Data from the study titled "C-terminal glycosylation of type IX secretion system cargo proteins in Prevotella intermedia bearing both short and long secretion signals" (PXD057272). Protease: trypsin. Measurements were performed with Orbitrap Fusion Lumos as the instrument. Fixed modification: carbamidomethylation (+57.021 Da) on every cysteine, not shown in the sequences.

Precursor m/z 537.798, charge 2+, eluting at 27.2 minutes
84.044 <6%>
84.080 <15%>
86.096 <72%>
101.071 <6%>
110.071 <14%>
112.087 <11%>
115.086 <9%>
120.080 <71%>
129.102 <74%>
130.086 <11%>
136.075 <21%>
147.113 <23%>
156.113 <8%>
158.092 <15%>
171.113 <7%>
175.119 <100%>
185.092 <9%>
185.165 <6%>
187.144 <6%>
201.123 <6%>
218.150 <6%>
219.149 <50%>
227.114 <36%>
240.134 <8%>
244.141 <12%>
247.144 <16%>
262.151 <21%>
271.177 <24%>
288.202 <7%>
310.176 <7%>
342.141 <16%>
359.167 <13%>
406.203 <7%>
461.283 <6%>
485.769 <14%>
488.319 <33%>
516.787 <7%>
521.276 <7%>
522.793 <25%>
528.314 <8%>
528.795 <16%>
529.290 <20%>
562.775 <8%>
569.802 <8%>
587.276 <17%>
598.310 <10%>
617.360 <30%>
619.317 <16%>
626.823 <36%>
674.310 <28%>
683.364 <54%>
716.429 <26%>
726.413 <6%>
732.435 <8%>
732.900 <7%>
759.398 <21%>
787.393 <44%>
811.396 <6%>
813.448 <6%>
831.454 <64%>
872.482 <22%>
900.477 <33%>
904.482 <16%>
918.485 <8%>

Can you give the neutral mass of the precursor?
Subtract 1.00728 from the m/z and multiply the result by 2: 1073.581 Da.

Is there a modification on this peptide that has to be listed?
Nope.

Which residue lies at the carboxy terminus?
Arginine (R)

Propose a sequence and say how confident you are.
SRDVESILR
Reliability: almost certain
Lower-ranked matches: none

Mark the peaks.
{"imm. E-H2O": 84.044, "imm. L/I": 86.096, "imm. R-NH3": 112.087, "y1-NH3": 158.092, "y1": 175.119, "internal SI": 201.123, "b2-NH3": 227.114, "b2": 244.141, "y2-NH3": 271.177, "y2": 288.202, "b3-NH3": 342.141, "b3": 359.167, "y8-NH3++": 485.769, "y4": 488.319, "precursor-H2O++": 528.795, "precursor-NH3++": 529.290, "b5": 587.276, "y5": 617.360, "b6": 674.310, "y6": 716.429, "a7": 759.398, "b7": 787.393, "y7-H2O": 813.448, "y7": 831.454, "a8": 872.482, "b8": 900.477}

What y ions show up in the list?
y1, y2, y4, y5, y6 and y7.

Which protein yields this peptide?
tRNA-2-methylthio-N(6)-dimethylallyladenosine synthase (miaB, A0A2D3LI31), residues 194 to 202.

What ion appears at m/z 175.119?
Ion y1 is the peak at m/z 175.119: the last residue (R), charge 1+.

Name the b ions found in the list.
b2, b3, b5, b6, b7 and b8.